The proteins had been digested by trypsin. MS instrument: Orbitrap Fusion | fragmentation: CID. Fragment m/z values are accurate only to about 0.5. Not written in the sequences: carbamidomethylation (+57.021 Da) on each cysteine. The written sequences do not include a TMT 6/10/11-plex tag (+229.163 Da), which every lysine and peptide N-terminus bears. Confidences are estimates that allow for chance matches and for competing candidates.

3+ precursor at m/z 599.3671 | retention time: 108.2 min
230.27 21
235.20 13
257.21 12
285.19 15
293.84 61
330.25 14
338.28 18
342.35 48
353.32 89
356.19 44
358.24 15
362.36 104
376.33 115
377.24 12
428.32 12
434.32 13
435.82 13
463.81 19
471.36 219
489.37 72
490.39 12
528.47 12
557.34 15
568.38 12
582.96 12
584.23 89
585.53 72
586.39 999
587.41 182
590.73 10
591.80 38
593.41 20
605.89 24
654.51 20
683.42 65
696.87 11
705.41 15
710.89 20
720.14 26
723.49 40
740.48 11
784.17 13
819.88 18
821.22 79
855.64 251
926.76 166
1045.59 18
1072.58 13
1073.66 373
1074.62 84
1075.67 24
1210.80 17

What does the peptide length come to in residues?
Residue count: 12.

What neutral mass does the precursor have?
M = (m/z − 1.00728) × 3 = 1795.079 Da.

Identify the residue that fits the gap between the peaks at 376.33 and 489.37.
The residue mass of leucine or isoleucine (L/I) is 113.08, which matches the gap of 113.04.

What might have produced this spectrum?
1. QLLVGDAFHPLK 0.99

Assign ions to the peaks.
y3 at 586.39; b8 at 1073.66; b6 at 855.64; b2 or y6++ at 471.36; y3 M+1 at 587.41; b7 at 926.76; y1 at 376.33; y4++ at 362.36; b3 at 584.23; y7+++ or y4-H2O++ at 353.32; b8 M+1 at 1074.62; y2 at 489.37; b4 at 683.42; y3++ at 293.84; b4++ at 342.35; y11++ at 720.14; b9++ at 605.89; precursor-H2O+++ at 593.41; y1 M+1 at 377.24; y2 M+1 at 490.39

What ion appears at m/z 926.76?
m/z 926.76 is identified as b7, representing the first 7 residues (QLLVGDA), charge 1+.

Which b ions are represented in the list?
b3, b4, b6, b7, b8 and b9.